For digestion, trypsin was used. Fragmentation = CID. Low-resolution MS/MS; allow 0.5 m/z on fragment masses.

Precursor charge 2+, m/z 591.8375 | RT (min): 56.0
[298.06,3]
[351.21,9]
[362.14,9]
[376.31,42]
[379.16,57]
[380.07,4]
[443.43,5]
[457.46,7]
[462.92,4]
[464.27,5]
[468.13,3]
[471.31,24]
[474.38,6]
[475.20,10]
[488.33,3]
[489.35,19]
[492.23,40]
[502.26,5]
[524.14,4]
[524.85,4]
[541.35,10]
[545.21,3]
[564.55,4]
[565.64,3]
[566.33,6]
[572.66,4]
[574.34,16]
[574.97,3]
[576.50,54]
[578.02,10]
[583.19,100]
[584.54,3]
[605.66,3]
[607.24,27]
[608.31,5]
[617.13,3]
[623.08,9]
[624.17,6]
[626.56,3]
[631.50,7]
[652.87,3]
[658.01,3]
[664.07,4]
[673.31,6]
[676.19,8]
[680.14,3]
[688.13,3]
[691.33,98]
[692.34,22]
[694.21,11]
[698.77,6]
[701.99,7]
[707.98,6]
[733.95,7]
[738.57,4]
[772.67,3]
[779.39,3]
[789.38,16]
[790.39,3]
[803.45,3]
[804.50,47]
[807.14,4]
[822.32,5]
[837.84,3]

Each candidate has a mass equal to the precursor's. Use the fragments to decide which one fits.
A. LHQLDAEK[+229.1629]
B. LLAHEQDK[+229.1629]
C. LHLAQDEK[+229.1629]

It's A: LHQLDAEK[+229.1629].

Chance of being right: 85%
Identified fragments: 351.21 a3; 362.14 b3-NH3; 376.31 y1; 379.16 b3; 380.07 b3 iso1; 464.27 a4; 475.20 b4-NH3; 492.23 b4; 576.50 y3; 583.19 p-H2O²⁺; 607.24 b5; 608.31 b5 iso1; 673.31 y4-H2O; 691.33 y4; 692.34 y4 iso1; 779.39 a7; 789.38 b7-H2O; 804.50 y5